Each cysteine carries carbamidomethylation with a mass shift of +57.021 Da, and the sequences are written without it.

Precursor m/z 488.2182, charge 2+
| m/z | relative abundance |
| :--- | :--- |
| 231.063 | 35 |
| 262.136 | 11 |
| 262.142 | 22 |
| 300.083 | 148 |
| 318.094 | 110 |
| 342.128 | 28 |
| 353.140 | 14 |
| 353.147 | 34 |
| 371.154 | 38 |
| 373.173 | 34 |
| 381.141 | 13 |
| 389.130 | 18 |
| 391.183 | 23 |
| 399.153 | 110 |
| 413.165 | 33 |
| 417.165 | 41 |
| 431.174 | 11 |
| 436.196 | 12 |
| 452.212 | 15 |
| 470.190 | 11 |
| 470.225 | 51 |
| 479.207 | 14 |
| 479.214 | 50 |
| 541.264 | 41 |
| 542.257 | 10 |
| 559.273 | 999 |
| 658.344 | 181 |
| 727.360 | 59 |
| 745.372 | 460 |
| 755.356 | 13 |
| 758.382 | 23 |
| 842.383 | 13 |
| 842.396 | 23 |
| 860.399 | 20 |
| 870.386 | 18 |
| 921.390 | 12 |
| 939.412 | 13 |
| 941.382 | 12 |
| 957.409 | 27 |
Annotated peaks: 231.063 b2, 262.142 y2, 300.083 b3-H2O, 318.094 b3, 342.128 internal PED, 373.173 y3-H2O, 391.183 y3, 399.153 b4-H2O, 413.165 internal APED, 417.165 b4, 470.190 b5-H2O, 470.225 y4-H2O, 479.214 precursor-H2O 2+, 541.264 y5-H2O, 559.273 y5, 658.344 y6, 727.360 y7-H2O, 745.372 y7, 842.383 y8-H2O, 860.399 y8
Putative peptide: DDSVAPEDK (99%)
Intensity explained: 88%
Bonds covered: 6 of 8
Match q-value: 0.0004
Source protein: Virion protein (A0A6M4B745)
Location: 81-89
Termini: one end was not made by the enzyme
Residues the ladder does not order: A5-P6, D8-K9

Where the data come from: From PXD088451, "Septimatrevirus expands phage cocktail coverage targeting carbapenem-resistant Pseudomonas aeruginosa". For digestion, trypsin was used. The data come from timsTOF HT.